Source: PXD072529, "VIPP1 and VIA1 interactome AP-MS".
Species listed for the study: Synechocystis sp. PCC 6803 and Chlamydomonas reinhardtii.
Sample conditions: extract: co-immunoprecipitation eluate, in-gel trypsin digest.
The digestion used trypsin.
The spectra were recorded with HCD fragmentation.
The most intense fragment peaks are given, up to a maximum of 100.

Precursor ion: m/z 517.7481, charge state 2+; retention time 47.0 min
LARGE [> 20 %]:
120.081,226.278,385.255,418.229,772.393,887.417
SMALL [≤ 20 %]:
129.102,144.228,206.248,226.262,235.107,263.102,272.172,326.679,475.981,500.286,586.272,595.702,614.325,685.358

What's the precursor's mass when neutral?
From (m/z − 1.00728) × 2 we get 1033.482 Da.

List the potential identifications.
FDSANDLPR, 99%

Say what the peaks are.
272.172  y2
385.255  y3
500.286  y4
614.325  y5
685.358  y6
772.393  y7
887.417  y8
263.102  b2
235.107  a2
120.081  Imm-F

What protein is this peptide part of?
1,4-alpha-glucan branching enzyme (CHLRE_08g373450v5, A0A2K3DHJ2, Chlamydomonas reinhardtii), residues 413 to 421.

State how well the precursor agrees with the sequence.
The expected m/z is 517.7487, making the error -1.2 ppm.

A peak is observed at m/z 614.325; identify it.
The m/z 614.325 peak is y5, meaning the last 5 residues (NDLPR), charge 1+.